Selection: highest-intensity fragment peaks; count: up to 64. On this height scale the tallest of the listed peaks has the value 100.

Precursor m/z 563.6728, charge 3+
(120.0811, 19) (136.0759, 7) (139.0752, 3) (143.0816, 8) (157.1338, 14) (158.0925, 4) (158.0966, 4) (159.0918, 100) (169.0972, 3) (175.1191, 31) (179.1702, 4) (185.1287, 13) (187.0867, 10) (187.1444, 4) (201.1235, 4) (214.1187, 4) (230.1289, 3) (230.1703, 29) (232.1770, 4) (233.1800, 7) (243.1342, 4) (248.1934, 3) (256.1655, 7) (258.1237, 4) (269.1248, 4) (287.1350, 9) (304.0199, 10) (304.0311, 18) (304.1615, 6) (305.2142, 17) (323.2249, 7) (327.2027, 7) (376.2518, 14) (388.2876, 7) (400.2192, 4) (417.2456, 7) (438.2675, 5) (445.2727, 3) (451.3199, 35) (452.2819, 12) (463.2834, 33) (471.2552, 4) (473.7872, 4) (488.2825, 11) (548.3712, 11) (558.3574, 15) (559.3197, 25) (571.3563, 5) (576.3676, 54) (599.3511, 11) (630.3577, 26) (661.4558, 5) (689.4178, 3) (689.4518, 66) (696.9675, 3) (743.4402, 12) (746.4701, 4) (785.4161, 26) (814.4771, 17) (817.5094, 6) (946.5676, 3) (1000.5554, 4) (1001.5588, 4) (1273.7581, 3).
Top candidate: (tmtpro)-ASLLWALAAALER
Assignment confidence: very strong, 99%
Calculated monoisotopic mass: 1687.9946 Da
Mass error: +1.2 ppm
Share of listed intensity explained: 68%
Bonds covered: 12 of 12
Residues whose order the peaks leave open: none
Labelled peaks: 159.09 is immonium W; 689.45 is b4+; 576.37 is b3+; 463.28 is b2+; 175.12 is y1+; 630.36 is y6+; 559.32 is y5+; 305.21 is intact tag; 814.48 is y8+; 558.36 is b3-H2O+; 376.25 is b1+; 157.13 is internal-AL-CO; 185.13 is internal-AL; 743.44 is y7+; 548.37 is a3+; 488.28 is y4+; 287.14 is y2-NH3+; 143.08 is internal-AA; 327.20 is internal-ALAA; 256.17 is internal-ALA; 417.25 is y3+; 304.16 is y2+; 661.46 is a4+; 400.22 is y3-NH3+; 214.12 is internal-AAA; 1001.56 is y9+ M+1; 201.12 is internal-SL; 243.13 is internal-LE; 471.26 is y4-NH3+; 1000.56 is y9+; 158.09 is y1-NH3+; 258.12 is internal-WA; 445.27 is b2-H2O+; 946.57 is b6+; 230.13 is internal-WA-CO

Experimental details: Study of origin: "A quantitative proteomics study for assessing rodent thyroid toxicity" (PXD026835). This one is from Rattus norvegicus. Conditions of this sample: strain: Wistar (RjHan:WI), male; material: liver; fraction: 1. The sample was digested using trypsin. Note that the data were acquired on Q Exactive HF with HCD fragmentation.